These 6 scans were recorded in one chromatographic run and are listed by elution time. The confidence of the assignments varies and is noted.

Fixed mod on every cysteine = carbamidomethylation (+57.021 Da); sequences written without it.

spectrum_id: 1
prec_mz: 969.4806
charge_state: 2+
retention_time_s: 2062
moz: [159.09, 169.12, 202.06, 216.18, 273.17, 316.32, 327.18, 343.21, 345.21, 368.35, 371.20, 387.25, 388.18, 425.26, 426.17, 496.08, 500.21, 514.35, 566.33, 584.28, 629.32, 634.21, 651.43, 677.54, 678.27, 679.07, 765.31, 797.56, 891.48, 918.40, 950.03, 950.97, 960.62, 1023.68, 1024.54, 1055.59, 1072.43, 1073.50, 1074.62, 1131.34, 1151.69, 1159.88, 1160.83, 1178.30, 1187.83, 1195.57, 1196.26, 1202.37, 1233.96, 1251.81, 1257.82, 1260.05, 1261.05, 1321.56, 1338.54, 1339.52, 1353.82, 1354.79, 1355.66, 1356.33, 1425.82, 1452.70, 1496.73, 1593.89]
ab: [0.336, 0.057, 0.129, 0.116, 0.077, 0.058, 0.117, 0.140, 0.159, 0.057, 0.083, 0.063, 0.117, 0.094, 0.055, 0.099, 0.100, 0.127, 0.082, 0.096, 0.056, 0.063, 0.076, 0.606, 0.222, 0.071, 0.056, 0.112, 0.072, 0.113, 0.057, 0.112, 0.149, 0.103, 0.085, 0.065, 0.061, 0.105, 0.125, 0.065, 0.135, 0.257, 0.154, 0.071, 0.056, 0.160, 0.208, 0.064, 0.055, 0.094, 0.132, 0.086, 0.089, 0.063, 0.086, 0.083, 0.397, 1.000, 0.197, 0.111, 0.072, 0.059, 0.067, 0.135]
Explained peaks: {"y8": 918.40, "y11 +PLE": 1257.82, "y11^2+": 629.32, "y12 +P": 1354.79, "y12^2+": 677.54, "y13 +A": 1425.82, "y14 +A": 1496.73, "y15^2+ +P": 797.56, "b2 +QS": 216.18, "b6": 584.28, "b9 +PPL": 891.48, "b3-18": 327.18, "b4-17": 425.26, "b6-18": 566.33, "b3 or y3": 345.21, "y15 or b15": 1593.89, "p-18^2+": 960.62, "y12 13C": 1355.66}
Rank 1: QSEPAAPPLEVSEEQ(+0.98)VAR
Confidence in the match: 0.90
Intensity explained: 40% | Protein match: Ubiquitin-associated domain-containing protein 2 (UBAC2, Q8NBM4) | Organism: Homo sapiens | Neutral mass: 1936.947 Da

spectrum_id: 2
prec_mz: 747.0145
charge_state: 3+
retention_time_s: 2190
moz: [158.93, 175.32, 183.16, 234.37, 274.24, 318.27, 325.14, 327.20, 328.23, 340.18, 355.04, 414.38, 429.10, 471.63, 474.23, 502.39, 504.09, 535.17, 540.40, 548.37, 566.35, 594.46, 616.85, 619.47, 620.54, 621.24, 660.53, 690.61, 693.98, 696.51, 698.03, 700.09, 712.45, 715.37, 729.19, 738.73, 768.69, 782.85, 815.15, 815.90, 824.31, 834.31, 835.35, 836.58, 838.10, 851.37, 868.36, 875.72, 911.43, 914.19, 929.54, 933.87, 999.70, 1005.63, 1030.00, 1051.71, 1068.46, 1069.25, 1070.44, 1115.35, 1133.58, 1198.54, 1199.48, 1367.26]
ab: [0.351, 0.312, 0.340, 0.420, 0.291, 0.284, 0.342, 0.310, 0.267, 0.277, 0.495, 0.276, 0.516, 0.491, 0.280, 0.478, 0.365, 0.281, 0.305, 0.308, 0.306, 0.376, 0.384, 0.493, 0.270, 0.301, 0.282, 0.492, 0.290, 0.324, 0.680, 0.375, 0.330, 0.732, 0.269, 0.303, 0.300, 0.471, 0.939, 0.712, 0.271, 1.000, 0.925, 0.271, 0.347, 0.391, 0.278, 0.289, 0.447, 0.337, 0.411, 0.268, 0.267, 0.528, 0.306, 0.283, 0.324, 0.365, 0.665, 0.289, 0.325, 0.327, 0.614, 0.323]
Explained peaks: {"y2 +VR": 274.24, "y4 +TE": 504.09, "y7 +SQD": 834.31, "y9 +SM(+15.99)": 1068.46, "y9^2+": 535.17, "b4": 355.04, "b17^2+": 868.36, "y6-18": 729.19, "b14-18^2+": 693.98, "y17-17^2+ or y17-18^2+": 933.87}
Rank 1: GSPLNAAPYGIESM(+15.99)SQDTEVR selected as M+1
Confidence in the match: 0.65
Next best: GSPLNAAPYGIESM(+15.99)SQ(+0.98)DTEVR (0.20)
A deamidated peptide is hard to tell from a heavier isotope of the unmodified one.
Protein match: Tyrosine-protein phosphatase non-receptor type 1 (PTPN1, P18031) | Organism: Homo sapiens | Neutral mass: 2238.022 Da (M+1 peak)

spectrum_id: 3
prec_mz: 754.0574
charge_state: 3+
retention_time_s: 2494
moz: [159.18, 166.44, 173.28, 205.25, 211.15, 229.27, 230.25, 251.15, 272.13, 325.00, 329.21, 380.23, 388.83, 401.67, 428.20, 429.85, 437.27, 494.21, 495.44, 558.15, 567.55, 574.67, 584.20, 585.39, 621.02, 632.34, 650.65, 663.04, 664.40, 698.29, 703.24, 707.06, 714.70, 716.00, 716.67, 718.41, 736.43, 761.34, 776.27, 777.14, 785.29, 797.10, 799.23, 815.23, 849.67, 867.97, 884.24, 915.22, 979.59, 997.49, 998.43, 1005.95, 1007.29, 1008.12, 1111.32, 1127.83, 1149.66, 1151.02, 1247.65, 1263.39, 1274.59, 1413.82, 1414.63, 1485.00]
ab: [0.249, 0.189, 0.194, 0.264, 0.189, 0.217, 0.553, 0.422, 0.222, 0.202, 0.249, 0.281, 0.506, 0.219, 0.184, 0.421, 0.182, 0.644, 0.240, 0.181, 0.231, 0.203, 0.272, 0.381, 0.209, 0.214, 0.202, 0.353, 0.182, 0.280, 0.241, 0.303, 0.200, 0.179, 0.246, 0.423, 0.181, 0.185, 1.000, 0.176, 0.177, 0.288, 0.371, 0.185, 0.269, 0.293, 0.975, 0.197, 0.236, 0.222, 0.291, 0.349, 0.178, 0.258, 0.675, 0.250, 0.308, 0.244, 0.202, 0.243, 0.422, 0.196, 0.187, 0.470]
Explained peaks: {"y5": 584.20, "y6 +N": 698.29, "y7 +W": 884.24, "y8 +L": 997.49, "b2 +LH": 251.15, "b4 +QD": 494.21, "b7 +PGQ": 776.27, "b7^2+": 388.83, "b8^2+ +P": 437.27, "b10 +LY": 1149.66, "imm(W)": 159.18, "b7 13C": 777.14}
Rank 1: LHQDPGQPLYILWNAHTQK selected as M+1
Confidence in the match: 0.25
Next best: LHQDPGQPLYILWNAHTQ(+0.98)K (0.10); LHQDPGQPLYILWN(+0.98)AHTQK (0.05)
Neutral mass: 2259.150 Da (M+1 peak)

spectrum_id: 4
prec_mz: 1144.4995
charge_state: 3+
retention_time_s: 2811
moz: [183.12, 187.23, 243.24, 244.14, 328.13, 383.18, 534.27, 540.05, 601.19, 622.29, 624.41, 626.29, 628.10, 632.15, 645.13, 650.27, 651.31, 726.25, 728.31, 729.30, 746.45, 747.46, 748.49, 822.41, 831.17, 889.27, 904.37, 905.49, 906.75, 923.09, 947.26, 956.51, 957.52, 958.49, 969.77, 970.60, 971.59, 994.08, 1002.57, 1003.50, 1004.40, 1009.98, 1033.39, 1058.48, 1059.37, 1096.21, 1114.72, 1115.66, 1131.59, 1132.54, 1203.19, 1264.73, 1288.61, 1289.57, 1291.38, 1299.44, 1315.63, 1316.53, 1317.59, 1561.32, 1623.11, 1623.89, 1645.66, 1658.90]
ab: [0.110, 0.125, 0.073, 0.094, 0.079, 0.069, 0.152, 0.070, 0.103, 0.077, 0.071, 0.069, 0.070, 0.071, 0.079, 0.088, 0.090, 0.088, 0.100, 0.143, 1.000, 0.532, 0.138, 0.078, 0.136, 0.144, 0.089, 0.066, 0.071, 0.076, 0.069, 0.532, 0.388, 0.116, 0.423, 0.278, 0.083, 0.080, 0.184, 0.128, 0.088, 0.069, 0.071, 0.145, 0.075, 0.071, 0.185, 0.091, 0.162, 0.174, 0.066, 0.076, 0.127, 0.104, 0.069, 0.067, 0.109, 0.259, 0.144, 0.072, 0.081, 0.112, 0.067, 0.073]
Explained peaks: {"y5": 534.27, "y7 +PD": 746.45, "y9 +PI": 956.51, "y11 +GT": 1114.72, "y12^2+ +S": 601.19, "y13 +N": 1315.63, "y20^2+": 1058.48, "b5": 726.25, "b6 +Y": 889.27, "b7 +I": 1002.57, "b8 +E": 1131.59, "b10 +GQ": 1316.53, "b13^2+ +DET": 831.17, "y6-17": 632.15, "y7-18": 728.31, "y7-17": 729.30, "b7-98": 904.37, "b8-98": 1033.39, "b10-17": 1299.44, "b17-98^2+": 1009.98, "a10": 1288.61, "y7 13C": 747.46, "b7-98 13C": 905.49, "y9 13C": 957.52, "b7 13C": 1003.50, "y11 13C": 1115.66, "b10 13C": 1317.59}
Rank 1: TRS(+79.97)WDYIEGQDETLENVNSGTPIPDSNGEK
Confidence in the match: 0.75
Next best: T(+79.97)RSWDYIEGQDETLENVNSGTPIPDSNGEK (0.10)
The fragments leave the site open.
Protein match: Rho GTPase-activating protein 21 (ARHGAP21, Q5T5U3) | Organism: Homo sapiens | Neutral mass: 3430.477 Da

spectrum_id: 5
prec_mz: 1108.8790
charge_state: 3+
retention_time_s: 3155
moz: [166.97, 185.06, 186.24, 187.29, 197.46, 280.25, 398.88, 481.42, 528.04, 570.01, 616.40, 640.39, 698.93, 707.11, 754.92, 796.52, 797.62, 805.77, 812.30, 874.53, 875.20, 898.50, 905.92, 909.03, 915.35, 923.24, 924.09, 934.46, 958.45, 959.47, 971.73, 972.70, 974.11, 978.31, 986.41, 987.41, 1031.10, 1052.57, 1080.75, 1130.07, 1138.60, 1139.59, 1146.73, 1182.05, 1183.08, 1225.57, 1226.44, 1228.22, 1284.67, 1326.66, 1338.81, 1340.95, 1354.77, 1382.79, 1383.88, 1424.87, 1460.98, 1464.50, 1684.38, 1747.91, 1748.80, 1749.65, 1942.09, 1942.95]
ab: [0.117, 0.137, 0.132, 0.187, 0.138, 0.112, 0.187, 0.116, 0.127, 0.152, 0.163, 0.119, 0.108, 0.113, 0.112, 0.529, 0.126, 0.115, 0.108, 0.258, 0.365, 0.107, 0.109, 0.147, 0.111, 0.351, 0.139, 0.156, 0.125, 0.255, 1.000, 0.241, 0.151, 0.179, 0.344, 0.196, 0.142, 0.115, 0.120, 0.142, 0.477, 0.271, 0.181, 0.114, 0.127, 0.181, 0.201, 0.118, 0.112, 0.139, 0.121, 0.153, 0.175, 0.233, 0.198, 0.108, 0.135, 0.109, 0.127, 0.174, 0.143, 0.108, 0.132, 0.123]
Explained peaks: {"y7": 796.52, "y7^2+": 398.88, "y10 +PMN": 1138.60, "y10^2+": 570.01, "y11 +S": 1225.57, "y12 +T": 1326.66, "y16": 1747.91, "y16^2+": 874.53, "y17^2+ +P": 923.24, "y18 +P": 1942.09, "y18^2+": 971.73, "y24^2+": 1338.81, "y27^2+ +PPG": 1464.50, "b13": 1382.79, "b3-18": 280.25, "a13": 1354.77, "y7 13C": 797.62, "y10 13C": 1139.59, "b13 13C": 1383.88, "y16 13C": 1748.80, "y18 13C": 1942.95}
Rank 1: ISPVPPGAWQEGYPPPPLNTSPMNPPNQGQR selected as M+1
Confidence in the match: 0.60
Next best: ISPVPPGAWQEGYPPPPLN(+0.98)TSPMNPPNQGQR (0.25)
A deamidated peptide is hard to tell from a heavier isotope of the unmodified one.
Protein match: Serine/threonine-protein kinase LATS1 (LATS1, O95835) | Organism: Homo sapiens | Neutral mass: 3323.615 Da (M+1 peak)

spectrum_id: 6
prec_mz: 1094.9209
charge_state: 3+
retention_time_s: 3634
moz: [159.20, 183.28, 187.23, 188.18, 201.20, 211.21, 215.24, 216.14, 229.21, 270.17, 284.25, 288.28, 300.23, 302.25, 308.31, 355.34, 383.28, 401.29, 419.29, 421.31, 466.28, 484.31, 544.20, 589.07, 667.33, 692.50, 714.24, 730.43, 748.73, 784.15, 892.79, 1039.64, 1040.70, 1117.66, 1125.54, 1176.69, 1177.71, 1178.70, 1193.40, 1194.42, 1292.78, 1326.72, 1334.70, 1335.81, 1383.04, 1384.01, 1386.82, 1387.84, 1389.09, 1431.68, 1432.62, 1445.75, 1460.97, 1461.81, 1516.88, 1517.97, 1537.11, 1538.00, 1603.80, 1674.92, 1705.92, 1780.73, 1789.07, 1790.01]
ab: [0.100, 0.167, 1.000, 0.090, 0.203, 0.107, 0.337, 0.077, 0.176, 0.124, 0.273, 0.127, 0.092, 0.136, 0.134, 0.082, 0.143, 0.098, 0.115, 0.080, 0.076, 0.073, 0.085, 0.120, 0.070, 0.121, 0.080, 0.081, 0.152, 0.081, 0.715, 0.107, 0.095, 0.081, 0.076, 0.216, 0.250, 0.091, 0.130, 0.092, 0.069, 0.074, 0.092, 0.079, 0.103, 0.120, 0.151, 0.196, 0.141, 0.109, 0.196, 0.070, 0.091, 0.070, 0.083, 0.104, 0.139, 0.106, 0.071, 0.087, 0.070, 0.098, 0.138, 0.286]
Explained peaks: {"y10": 1177.71, "y12 +PI": 1387.84, "y13 +E": 1516.88, "y14 +S": 1603.80, "y15 +A": 1674.92, "y20^2+": 1125.54, "y26^2+": 1431.68, "y28^2+ +PL": 1537.11, "b2 +LP": 211.21, "b3 +P": 308.31, "b4 +L": 421.31, "b14^2+": 748.73, "a2": 183.28, "y10 13C": 1178.70}
Rank 1: LPPLPSLTSQPHQVLASEPIPFSDLQQ(+0.98)VSR
Confidence in the match: 0.20
Next best: LPPLPSLTSQPHQVLASEPIPFSDLQ(+0.98)QVSR (0.15)
The fragments leave the site open.
Neutral mass: 3281.741 Da

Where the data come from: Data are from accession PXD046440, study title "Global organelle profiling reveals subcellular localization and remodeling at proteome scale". Species listed for the study: Homo sapiens and Human coronavirus OC43. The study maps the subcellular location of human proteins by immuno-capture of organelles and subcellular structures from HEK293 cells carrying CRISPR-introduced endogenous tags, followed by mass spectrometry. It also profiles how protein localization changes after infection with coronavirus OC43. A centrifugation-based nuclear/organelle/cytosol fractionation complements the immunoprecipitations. Proteolysis was carried out with trypsin. Acquisition details: instrument Orbitrap Fusion Lumos, fragmentation HCD. MS2 resolution: low (0.5 m/z tolerance).